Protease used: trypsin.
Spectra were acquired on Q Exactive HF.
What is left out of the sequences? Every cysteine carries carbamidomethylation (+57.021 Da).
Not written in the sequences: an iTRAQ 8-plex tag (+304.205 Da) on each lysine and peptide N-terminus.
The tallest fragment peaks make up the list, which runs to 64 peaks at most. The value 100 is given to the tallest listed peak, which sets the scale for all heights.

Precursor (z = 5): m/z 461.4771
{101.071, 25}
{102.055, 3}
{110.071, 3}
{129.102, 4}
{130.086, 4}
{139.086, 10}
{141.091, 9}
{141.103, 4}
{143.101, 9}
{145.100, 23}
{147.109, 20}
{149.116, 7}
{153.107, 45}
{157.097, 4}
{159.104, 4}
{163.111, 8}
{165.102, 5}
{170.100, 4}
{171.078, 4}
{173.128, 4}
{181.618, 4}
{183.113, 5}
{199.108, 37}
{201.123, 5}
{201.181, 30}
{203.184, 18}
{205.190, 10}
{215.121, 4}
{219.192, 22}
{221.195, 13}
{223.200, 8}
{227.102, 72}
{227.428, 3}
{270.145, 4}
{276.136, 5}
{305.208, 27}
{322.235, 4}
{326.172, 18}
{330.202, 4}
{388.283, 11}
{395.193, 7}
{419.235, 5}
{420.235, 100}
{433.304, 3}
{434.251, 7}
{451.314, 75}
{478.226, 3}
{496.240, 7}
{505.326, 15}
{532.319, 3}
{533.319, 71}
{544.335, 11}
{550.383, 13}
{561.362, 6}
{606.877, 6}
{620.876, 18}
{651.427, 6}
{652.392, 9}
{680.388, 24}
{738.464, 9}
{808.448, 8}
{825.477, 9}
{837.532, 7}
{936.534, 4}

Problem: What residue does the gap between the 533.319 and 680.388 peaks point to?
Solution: With a residue mass of 147.068, phenylalanine (F) matches the gap of 147.069.

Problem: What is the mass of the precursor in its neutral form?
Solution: 2302.349 Da, where the mass equals 5 times (m/z − 1.00728).

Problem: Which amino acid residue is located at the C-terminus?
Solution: Lysine, K.

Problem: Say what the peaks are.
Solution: Imm-Q at 101.071 | Imm-E at 102.055 | int. PEV at 326.172 | b1 at 420.235 | y1-H2O at 433.304 | y1 at 451.314 | a2 at 505.326 | y7(2+) at 532.319 | b2 at 533.319 | y2 at 550.383 | b5(2+) at 620.876 | y3 at 651.427 | a3 at 652.392 | b3 at 680.388 | y4 at 738.464 | b4 at 808.448 | y5 at 837.532

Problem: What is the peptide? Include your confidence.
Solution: DLFQKPEVSTVK (confident, 99%)